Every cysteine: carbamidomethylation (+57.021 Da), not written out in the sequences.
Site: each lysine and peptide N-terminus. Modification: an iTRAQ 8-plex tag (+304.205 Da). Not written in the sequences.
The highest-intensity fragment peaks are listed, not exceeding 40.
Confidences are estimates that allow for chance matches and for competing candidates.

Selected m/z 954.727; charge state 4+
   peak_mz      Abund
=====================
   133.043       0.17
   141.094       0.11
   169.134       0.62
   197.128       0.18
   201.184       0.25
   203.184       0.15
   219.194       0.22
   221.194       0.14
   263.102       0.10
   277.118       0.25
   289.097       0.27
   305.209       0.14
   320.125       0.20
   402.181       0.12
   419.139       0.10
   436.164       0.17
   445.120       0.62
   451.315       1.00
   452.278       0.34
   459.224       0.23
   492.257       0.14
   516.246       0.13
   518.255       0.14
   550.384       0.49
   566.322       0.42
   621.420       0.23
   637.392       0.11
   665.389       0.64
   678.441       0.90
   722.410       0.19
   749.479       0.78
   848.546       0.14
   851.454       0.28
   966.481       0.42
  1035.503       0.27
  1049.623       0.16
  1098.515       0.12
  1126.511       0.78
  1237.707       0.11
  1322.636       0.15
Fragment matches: 133.043 is imm C(cam) | 169.134 is int(PV-CO) | 197.128 is int(PV) | 263.102 is int(FD) | 277.118 is int(FE) | 289.097 is int(CQ) | 305.209 is whole tag | 320.125 is int(FDG) | 402.181 is int(CQL) | 436.164 is int(FCQ) | 451.315 is y1 | 452.278 is b1 | 459.224 is int(PVFD) | 516.246 is int(PVFDG) | 550.384 is y2 | 566.322 is b2 | 621.420 is y3 | 637.392 is a3 | 665.389 is b3 | 678.441 is y4 | 722.410 is b4 | 749.479 is y5 | 848.546 is y6 | 851.454 is b5 | 966.481 is b6 | 1049.623 is y9 | 1098.515 is a7 | 1126.511 is b7 | 1237.707 is y11 | 1322.636 is b9
Ranking: {"FNVGEDCPVFDGLFEFCQLSTGGSVAGAVK": "99%"}
Molecular formula: C156[13C]14H259N41[15N]2O52S2
Monoisotopic mass: 3814.8796 Da
Intensity explained: 82%
Bonds covered: 16 of 29
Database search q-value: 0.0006
From protein: histone deacetylase (Hdac2, B1WBY8)
Residues: 153-182
Residues whose order the peaks leave open: P8-V9, F10-L19, S20-T21, G22-S24

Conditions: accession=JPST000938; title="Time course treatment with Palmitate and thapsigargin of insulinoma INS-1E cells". The sample was sourced from Rattus rattus. Sample details: material: INS-1E insulinoma cells; strain: INS-1E. Proteins were cut into peptides with trypsin. Run on LTQ Orbitrap Velos, fragmented with HCD.